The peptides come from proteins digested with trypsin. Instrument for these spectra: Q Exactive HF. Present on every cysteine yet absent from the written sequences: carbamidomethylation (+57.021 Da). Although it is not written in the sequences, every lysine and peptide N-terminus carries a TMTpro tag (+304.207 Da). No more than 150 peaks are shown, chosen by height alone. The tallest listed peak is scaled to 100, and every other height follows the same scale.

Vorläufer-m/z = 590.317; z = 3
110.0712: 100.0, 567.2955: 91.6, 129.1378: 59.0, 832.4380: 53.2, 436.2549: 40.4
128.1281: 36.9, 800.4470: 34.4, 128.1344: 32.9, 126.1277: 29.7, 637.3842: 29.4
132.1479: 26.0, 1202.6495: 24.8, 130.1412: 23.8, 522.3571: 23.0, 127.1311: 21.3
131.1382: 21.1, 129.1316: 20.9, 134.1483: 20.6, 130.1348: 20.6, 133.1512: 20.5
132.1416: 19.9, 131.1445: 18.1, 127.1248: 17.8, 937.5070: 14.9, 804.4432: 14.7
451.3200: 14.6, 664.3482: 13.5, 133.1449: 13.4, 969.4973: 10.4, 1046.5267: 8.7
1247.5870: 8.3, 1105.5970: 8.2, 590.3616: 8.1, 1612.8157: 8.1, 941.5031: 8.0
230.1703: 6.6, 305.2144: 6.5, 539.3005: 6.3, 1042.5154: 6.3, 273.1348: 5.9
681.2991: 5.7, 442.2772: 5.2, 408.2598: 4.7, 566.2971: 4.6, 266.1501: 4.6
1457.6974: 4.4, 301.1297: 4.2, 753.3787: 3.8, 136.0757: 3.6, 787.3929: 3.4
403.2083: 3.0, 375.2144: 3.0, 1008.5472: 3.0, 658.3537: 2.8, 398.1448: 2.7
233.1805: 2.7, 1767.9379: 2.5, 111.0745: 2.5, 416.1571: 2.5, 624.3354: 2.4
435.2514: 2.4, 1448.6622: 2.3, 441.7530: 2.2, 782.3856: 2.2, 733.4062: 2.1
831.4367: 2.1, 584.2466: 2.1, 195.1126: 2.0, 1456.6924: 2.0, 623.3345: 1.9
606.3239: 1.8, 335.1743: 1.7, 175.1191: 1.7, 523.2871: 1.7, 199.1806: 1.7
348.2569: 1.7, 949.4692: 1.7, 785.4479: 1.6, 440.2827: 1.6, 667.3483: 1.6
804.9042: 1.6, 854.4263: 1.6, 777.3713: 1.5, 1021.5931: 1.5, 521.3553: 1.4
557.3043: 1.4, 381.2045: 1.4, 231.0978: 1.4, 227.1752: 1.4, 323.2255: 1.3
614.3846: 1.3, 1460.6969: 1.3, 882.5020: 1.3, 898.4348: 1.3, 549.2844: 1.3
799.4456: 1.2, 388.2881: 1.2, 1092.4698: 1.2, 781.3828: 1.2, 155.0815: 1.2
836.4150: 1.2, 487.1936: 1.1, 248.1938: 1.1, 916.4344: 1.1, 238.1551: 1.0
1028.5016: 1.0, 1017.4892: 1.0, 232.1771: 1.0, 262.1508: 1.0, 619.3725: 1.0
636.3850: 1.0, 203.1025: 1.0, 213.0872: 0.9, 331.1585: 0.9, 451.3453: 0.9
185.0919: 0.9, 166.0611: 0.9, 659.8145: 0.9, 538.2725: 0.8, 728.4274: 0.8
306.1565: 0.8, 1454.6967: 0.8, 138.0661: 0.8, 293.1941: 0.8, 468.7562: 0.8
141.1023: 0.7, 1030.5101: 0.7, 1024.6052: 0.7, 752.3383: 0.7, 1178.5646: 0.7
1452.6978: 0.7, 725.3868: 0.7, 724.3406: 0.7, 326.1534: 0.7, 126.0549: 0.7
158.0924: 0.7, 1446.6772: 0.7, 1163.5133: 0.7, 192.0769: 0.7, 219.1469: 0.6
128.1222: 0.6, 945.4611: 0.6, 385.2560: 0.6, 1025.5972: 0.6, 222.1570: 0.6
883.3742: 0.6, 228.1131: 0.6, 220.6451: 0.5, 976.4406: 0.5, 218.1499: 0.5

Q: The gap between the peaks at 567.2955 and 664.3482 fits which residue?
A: The step is 97.0527; proline (P) has residue mass 97.0528 and matches it.

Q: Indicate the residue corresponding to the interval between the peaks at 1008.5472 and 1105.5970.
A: The residue matching the gap of 97.0498 is proline (P), residue mass 97.0528.

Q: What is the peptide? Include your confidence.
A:
#1 MMPPAHYDAK (high)

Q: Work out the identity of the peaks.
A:
- 110.0712: H immonium
- 111.0745: H immonium M+1
- 126.1277: reporter ion
- 127.1248: reporter ion
- 127.1311: reporter ion
- 128.1222: reporter ion
- 128.1281: reporter ion
- 128.1344: reporter ion
- 129.1316: reporter ion
- 129.1378: reporter ion
- 130.1348: reporter ion
- 130.1412: reporter ion
- 131.1382: reporter ion
- 131.1445: reporter ion
- 132.1416: reporter ion
- 132.1479: reporter ion
- 133.1449: reporter ion
- 133.1512: reporter ion
- 134.1483: reporter ion
- 136.0757: Y immonium
- 195.1126: internal-PP
- 266.1501: internal-PPA
- 273.1348: internal-HY-CO
- 301.1297: internal-HY
- 305.2144: intact tag
- 306.1565: internal-PAH
- 326.1534: internal-MPP
- 403.2083: internal-PPAH
- 408.2598: a1
- 416.1571: internal-HYD
- 436.2549: b1
- 451.3200: y1
- 487.1936: internal-AHYD
- 522.3571: y2
- 539.3005: a2
- 549.2844: b2-H2O
- 567.2955: b2
- 584.2466: internal-PAHYD
- 619.3725: y3-H2O
- 637.3842: y3
- 659.8145: b9(2+)
- 664.3482: b3
- 667.3483: y9(2+)
- 681.2991: internal-PPAHYD
- 800.4470: y4
- 804.4432: a5
- 832.4380: b5
- 937.5070: y5
- 941.5031: a6
- 969.4973: b6
- 1008.5472: y6
- 1105.5970: y7
- 1202.6495: y8
- 1247.5870: b8

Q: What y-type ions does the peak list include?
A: y1, y2, y3, y4, y5, y6, y7, y8 and y9.

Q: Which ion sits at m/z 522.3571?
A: m/z 522.3571 is y2: the last 2 residues (AK), charge 1+.